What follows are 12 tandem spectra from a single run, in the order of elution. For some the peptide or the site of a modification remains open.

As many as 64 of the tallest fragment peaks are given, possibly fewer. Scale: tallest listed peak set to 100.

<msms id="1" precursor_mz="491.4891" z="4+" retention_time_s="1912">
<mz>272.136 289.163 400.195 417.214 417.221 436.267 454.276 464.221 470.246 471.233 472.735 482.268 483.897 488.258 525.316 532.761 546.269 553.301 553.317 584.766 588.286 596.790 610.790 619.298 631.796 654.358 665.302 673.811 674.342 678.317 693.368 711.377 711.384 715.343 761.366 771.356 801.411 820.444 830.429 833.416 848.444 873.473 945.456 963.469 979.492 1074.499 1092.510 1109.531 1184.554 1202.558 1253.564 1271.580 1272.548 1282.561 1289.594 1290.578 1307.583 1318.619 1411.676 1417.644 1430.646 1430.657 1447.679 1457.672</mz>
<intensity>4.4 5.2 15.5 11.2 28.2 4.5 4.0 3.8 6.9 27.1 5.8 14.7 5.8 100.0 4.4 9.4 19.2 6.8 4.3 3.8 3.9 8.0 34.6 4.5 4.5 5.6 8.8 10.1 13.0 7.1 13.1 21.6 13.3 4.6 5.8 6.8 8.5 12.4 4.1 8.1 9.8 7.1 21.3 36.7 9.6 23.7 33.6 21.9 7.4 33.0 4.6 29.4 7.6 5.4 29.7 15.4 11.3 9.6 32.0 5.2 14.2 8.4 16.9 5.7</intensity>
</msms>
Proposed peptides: {"ERPVATGHDEQS[Dehydrated]WAQNR": 0.50, "ERPVATGHD[Dehydrated]EQSWAQNR": 0.20, "ERPVATGHDE[Dehydrated]QSWAQNR": 0.15}
Positional isomers that this scan does not fully resolve.
Measured neutral mass: 1961.927 Da
Ions assigned under the best match:
488.258,y4
963.469,b9
610.790,b11(2+)
1092.510,b10
1202.558,b11-H2O
1289.594,b12
1271.580,b12-H2O
417.221,y3
471.233,y4-NH3
1074.499,b10-H2O
711.377,b7
945.456,b9-H2O
400.195,y3-NH3
482.268,b4
693.368,b7-H2O
674.342,y5
820.444,a8
848.444,b8
1272.548,b12-NH3
470.246,y4-H2O
1457.672,b13-H2O
654.358,b6
289.163,y2
525.316,a5
272.136,y2-NH3
553.317,b5
830.429,b8-H2O
454.276,a4

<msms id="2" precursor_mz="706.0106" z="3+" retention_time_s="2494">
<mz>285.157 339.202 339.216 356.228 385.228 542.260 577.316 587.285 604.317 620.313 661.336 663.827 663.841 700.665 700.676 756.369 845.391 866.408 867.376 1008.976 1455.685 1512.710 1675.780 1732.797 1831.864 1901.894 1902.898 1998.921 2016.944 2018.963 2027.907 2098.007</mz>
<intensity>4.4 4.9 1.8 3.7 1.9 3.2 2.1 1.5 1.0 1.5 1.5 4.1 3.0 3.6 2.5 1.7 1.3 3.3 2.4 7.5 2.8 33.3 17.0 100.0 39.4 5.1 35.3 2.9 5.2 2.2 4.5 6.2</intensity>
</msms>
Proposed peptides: {"VNAVGYGESRPVADN[Ammonia-loss]ATAEGR": 0.45}
Measured neutral mass: 2115.010 Da
Ions assigned:
1732.797,y17
1831.864,y18
1902.898,y19
1512.710,b15
1675.780,y16
1008.976,y20(2+)
2016.944,y20
285.157,b3
663.827,y13(2+)
542.260,y11(2+)
1998.921,y20-H2O
1455.685,y14
587.285,b6-NH3
620.313,y12(2+)
661.336,b7
604.317,b6

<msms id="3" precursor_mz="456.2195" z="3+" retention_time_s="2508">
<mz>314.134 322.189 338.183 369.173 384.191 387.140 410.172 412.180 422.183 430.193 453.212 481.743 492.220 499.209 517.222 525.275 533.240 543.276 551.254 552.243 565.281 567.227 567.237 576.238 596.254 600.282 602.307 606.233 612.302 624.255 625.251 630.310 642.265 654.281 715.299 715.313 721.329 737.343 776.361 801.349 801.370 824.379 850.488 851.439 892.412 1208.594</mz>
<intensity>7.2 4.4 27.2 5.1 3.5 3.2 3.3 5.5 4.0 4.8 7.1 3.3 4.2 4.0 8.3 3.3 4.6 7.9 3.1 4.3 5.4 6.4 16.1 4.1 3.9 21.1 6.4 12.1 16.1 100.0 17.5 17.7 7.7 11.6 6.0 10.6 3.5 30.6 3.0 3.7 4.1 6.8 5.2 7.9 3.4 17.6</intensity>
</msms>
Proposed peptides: none found
Measured neutral mass: 1365.637 Da

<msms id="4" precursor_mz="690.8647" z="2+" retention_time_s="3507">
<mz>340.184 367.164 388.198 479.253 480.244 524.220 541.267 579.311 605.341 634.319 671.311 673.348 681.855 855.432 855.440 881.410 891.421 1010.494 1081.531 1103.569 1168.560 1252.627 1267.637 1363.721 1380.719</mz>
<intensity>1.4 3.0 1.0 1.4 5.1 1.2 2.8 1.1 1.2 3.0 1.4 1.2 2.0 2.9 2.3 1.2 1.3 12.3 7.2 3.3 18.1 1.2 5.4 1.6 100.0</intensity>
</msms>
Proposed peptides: {"IVSAPELSGVQMK with a sodium ion in place of a proton (+21.982 Da); the site is not settled": 0.40}
Measured neutral mass: 1379.715 Da
Ions assigned:
1380.719,p
1168.560,y11
1010.494,y9
1081.531,y10
1267.637,y12
1103.569,b11
634.319,y12(2+)
541.267,y10(2+)
681.855,p-H2O(2+)
388.198,y3-H2O

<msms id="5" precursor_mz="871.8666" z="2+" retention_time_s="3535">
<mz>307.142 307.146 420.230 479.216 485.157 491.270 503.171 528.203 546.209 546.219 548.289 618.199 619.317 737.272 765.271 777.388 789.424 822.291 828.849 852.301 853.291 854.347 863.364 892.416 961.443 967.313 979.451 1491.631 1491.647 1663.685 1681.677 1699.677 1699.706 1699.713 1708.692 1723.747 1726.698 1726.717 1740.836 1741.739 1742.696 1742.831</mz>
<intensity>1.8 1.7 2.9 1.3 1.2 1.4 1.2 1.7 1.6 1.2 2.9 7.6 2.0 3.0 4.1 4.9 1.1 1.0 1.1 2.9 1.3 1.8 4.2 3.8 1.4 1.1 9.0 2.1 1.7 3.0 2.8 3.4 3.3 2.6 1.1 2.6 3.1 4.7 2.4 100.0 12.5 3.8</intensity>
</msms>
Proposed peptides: {"SYVEDFSNGTAGALC[Carbamidomethyl]K with an aluminium ion in place of three protons (+23.958 Da) (unlocalised)": 0.90}
Measured neutral mass: 1741.719 Da
Ions assigned:
618.199,b5
777.388,y8
863.364,p-NH3(2+)
765.271,b6
737.272,a6
420.230,y3
548.289,y5
852.301,b7
619.317,y6
307.142,y2
961.443,y10-NH3
491.270,y4
479.216,b4

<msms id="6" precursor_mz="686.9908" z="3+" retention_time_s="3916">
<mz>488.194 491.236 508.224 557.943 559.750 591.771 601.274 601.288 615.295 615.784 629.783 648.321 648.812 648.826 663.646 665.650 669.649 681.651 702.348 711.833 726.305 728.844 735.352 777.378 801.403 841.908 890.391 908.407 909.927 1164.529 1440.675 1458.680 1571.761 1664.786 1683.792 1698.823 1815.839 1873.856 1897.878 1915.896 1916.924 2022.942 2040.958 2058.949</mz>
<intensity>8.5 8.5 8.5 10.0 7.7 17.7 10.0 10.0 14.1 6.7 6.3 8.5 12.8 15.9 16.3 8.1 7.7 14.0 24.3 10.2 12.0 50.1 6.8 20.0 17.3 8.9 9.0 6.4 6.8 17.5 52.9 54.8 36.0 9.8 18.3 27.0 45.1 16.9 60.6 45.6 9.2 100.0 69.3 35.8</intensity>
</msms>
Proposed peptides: unassigned
Measured neutral mass: 2057.951 Da

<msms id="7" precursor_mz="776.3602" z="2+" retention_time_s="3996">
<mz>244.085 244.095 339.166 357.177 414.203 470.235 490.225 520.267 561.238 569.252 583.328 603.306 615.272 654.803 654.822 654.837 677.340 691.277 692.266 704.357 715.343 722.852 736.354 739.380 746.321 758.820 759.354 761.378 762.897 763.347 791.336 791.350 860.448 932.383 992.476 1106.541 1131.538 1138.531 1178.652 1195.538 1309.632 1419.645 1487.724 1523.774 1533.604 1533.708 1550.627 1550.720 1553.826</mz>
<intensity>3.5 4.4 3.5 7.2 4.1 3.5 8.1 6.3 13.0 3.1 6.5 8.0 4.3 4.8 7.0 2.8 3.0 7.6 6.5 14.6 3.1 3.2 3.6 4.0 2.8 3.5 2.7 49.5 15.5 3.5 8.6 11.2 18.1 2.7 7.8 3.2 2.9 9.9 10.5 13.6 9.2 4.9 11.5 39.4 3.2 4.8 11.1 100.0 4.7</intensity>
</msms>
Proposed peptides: {"[Carbamidomethyl]-GELGM[Oxidation]MVGTLEEGR": 0.55, "GE[Carbamidomethyl]LGM[Oxidation]MVGTLEEGR": 0.10}
Positional isomers that this scan does not fully resolve.
Measured neutral mass: 1550.706 Da
Ions assigned under the best match:
761.378,y7
860.448,y8
704.357,y6
1195.538,y11
561.238,b5
1138.531,y10
791.336,b7
490.225,y4
603.306,y5
357.177,b3
654.822,y12(2+)
692.266,b6
1419.645,y13-H2O
244.095,b2
414.203,b4
763.347,a7
339.166,b3-H2O

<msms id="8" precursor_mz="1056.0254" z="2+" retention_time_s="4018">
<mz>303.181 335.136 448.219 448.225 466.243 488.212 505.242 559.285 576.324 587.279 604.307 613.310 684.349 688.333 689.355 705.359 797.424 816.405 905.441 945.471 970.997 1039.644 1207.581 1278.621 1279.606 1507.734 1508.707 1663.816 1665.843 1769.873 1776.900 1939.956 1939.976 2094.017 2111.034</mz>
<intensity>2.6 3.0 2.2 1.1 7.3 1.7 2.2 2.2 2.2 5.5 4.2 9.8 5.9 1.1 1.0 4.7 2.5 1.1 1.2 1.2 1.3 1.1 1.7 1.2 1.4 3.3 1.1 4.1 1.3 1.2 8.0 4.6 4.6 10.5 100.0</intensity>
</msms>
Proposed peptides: {"GNYIGVTQAN[Ammonia-loss]GQQLAFYQR": 0.40, "GNYIGVTQANGQQ[Ammonia-loss]LAFYQR": 0.15, "GNYIGVTQANGQ[Ammonia-loss]QLAFYQR": 0.15}
Positional isomers that this scan does not fully resolve.
Measured neutral mass: 2110.036 Da
Ions assigned under the best match:
2111.034,p
613.310,y4
1776.900,y16
466.243,y3
684.349,y5
587.279,b6-NH3
705.359,b7
1939.956,y17
604.307,b6
1663.816,y15
1507.734,y13
335.136,b3
303.181,y2
797.424,y6
448.219,b4
505.242,b5
488.212,b5-NH3
1207.581,y10
1278.621,y11
816.405,b8-NH3
688.333,b7-NH3

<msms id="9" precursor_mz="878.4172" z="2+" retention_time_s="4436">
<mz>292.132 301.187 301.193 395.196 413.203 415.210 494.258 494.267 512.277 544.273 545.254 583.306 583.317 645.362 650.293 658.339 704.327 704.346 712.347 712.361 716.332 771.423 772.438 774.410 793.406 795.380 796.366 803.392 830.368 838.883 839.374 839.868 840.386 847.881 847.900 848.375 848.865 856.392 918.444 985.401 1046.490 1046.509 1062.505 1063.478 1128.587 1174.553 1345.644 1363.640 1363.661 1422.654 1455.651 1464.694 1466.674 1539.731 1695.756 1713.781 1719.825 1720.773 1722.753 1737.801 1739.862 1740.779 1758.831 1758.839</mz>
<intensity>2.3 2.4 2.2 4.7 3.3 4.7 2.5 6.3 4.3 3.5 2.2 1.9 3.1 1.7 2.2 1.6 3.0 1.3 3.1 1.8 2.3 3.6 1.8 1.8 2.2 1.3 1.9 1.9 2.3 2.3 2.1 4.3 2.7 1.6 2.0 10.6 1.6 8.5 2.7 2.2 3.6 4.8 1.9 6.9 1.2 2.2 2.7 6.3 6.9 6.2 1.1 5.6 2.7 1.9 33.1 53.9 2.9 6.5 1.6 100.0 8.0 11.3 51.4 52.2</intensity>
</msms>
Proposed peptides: {"QYTPGFPGDLIEDGPK + a sodium ion in place of a proton (+21.982 Da) (site open)": 0.40}
Measured neutral mass: 1754.820 Da
Ions assigned:
1363.661,y13
1464.694,y14
771.423,y7
1345.644,y13-H2O
301.187,y3
292.132,b2
545.254,y5
985.401,b9
1062.505,y10
658.339,y6
1455.651,b13

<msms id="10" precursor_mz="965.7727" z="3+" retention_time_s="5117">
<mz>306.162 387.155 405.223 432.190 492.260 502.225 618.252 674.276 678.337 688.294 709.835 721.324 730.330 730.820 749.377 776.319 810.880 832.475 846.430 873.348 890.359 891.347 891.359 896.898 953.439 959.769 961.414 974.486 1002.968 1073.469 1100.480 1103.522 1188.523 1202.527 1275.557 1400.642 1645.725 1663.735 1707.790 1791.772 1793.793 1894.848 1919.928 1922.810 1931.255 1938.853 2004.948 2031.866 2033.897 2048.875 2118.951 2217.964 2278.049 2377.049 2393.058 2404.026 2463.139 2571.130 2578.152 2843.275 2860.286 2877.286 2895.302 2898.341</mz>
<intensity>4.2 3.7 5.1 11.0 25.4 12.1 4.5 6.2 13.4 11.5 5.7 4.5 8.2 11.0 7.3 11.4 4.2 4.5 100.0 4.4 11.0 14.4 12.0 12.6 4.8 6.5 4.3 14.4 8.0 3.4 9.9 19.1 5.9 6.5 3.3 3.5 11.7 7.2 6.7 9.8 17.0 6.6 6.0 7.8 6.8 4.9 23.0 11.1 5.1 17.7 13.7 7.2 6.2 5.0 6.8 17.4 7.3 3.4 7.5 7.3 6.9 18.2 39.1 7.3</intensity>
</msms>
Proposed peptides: {"SMVNAN[Deamidated]ASDPLSSTTWEEQPAWSVMR": 0.90}
Modifications: deamidation on N6
Calculated monoisotopic mass: 2894.2851 Da
Bond coverage: 18 of 25
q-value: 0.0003
Measured neutral mass: 2894.296 Da
Ions assigned:
846.430,y7
2895.302,p
492.260,y4
2004.948,y17
1103.522,y9
2404.026,b22
891.347,b9
974.486,y8
678.337,y5
1645.725,b16-H2O
776.319,b8
2031.866,b19-H2O
432.190,b4
1002.968,y17(2+)
2578.152,y23
749.377,y6
1663.735,b16
2217.964,b21
2393.058,y21
1707.790,y14
959.769,p-H2O(3+)
2278.049,y20
1188.523,b12
709.835,y11(2+)
405.223,y3
618.252,b6
873.348,b9-H2O
306.162,y2
810.880,y13(2+)
1400.642,y11-H2O
1275.557,b13

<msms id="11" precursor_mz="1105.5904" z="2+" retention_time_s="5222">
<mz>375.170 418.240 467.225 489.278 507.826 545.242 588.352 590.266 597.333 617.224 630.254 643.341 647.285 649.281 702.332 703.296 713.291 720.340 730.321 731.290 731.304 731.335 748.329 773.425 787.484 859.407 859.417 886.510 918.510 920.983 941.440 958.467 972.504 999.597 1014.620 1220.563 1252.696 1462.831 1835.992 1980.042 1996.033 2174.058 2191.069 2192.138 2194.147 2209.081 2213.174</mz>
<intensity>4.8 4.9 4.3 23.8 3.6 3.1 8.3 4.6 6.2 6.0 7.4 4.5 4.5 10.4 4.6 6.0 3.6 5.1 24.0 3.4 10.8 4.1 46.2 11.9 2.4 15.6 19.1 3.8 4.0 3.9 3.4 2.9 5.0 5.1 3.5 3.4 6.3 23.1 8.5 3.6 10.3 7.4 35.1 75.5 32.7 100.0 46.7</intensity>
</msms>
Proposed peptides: {"ITC[Carbamidomethyl]TNGTPID[Dehydrated]GVLINAVASVGR": 0.85}
Modifications: carbamidomethylation on C3 and dehydration on D10
Calculated monoisotopic mass: 2209.1525 Da
Bond coverage: 12 of 21
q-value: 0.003
Measured neutral mass: 2209.166 Da
Ions assigned:
748.329,b7
730.321,b7-H2O
489.278,y5
1462.831,y15
773.425,y8
731.304,b7-NH3
1996.033,y20
1835.992,y19
588.352,y6
630.254,b6-NH3
1252.696,y13
720.340,a7
999.597,y10
418.240,y4
375.170,b3
590.266,b5
647.285,b6
918.510,y19(2+)
886.510,y9
941.440,b9-NH3
958.467,b9

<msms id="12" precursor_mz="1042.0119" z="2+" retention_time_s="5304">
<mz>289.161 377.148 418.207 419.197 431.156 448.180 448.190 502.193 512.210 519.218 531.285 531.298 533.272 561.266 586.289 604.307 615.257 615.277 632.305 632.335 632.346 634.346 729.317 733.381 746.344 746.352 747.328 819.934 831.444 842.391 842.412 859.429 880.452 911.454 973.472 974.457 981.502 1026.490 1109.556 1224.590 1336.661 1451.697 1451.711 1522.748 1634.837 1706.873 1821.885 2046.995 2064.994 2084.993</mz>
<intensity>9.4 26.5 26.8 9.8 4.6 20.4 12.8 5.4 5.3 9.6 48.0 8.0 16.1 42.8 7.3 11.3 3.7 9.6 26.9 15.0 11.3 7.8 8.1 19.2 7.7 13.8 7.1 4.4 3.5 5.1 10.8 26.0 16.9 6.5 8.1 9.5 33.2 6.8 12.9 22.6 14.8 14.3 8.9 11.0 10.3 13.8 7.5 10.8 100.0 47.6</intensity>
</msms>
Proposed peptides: {"FNDALANLN[Deamidated]QTFTTLENR": 0.99}
Modifications: deamidation on N9
Calculated monoisotopic mass: 2082.0018 Da
Bond coverage: 15 of 17
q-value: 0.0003
Measured neutral mass: 2082.009 Da
Ions assigned:
531.285,y4
561.266,b5
981.502,y8
632.305,b6
418.207,y3
377.148,b3
859.429,b8
1224.590,y10
448.180,b4
733.381,y6
880.452,y7
533.272,a5
632.335,y5
1451.697,b13
1706.873,y15
1109.556,y9
604.307,a6
1522.748,y13
842.412,b8-NH3
615.277,b6-NH3
974.457,b9
289.161,y2
1451.711,y12
729.317,b7-NH3
746.344,b7
1821.885,y16
911.454,y16(2+)
431.156,b4-NH3

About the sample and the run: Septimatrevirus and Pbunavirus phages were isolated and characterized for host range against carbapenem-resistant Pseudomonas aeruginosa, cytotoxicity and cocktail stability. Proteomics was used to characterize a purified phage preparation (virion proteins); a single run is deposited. Peptides were generated by digestion with trypsin. The mass spectrometer used for acquisition was timsTOF HT.